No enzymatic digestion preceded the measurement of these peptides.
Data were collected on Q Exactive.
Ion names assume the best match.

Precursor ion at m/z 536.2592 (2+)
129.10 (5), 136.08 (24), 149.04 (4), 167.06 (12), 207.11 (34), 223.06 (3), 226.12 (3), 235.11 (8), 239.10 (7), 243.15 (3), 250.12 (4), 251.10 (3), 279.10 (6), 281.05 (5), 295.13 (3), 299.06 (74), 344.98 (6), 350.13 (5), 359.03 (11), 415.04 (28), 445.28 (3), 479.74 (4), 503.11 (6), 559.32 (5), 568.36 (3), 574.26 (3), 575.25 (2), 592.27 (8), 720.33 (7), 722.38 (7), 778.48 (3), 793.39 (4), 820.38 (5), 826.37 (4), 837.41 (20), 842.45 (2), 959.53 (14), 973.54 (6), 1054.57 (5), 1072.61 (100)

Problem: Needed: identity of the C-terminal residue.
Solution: Valine, V.

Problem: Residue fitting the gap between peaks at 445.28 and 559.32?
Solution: Peak-to-peak difference 114.04; matches asparagine (N), residue mass 114.04.

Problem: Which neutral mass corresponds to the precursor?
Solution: 1070.504 Da, found by subtracting 1.00728 from the m/z and multiplying the difference by 2.

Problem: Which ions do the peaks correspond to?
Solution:
| m/z | ion |
|---|---|
| 445.28 | y4 |
| 559.32 | y5 |
| 722.38 | y6 |
| 837.41 | y7 |
| 235.11 | b2 |
| 350.13 | b3 |
| 826.37 | b7 |
| 820.38 | y7-17 |
| 207.11 | a2 |
| 136.08 | Imm-Y |

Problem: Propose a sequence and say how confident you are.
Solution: AYDYNKAQV (confidence 99%)

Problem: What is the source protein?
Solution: tRNA endonuclease ANKZF1 (ANKZF1, Q9H8Y5), residues 594 to 602.

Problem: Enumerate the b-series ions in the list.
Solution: b2, b3 and b7.

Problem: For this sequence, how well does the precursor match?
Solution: The computed m/z is 536.2589; the error is therefore +0.5 ppm.

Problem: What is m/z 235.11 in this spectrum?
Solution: The ion at m/z 235.11 is b2, corresponding to the first 2 residues (AY), charge 1+.